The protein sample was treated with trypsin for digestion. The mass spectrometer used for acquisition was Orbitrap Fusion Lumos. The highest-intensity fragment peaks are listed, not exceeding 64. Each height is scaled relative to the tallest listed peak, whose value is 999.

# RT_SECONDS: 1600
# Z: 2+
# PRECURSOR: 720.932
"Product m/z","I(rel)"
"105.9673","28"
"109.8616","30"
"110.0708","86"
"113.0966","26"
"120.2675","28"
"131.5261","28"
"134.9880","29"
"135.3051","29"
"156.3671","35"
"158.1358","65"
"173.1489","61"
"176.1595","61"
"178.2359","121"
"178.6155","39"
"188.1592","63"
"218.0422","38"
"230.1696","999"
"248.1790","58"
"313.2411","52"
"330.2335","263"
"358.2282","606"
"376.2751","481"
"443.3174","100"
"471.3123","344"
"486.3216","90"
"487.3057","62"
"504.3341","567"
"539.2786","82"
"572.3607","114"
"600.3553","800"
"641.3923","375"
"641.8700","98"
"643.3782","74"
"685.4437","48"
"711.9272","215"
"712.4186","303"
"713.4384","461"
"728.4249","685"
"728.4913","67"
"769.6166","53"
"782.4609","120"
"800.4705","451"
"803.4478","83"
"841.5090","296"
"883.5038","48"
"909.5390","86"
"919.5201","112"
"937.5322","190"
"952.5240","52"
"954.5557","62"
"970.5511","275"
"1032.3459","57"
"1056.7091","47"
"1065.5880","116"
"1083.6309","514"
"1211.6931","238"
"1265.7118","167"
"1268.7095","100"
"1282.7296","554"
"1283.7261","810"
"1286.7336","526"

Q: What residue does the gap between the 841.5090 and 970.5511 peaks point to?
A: The gap comes to 129.0421. The residue that fits is glutamate (E), residue mass 129.0426.

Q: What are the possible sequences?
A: (tmt)-QLEISHQK(tmt) (confidence 99%)

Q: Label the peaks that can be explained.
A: 376.2751 y1, 504.3341 y2, 641.3923 y3, 728.4249 y4, 841.5090 y5, 970.5511 y6, 1083.6309 y7, 358.2282 b1, 471.3123 b2, 600.3553 b3, 713.4384 b4, 800.4705 b5, 937.5322 b6, 1065.5880 b7, 486.3216 y2-H2O, 487.3057 y2-NH3, 782.4609 b5-H2O, 919.5201 b6-H2O, 330.2335 a1, 443.3174 a2, 572.3607 a3, 685.4437 a4, 909.5390 a6, 711.9272 p-H2O++, 712.4186 p-NH3++, 110.0708 imm(H), 230.1696 intact tag

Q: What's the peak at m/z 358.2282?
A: m/z 358.2282 is labelled b1, which refers to the first residue (Q), charge 1+.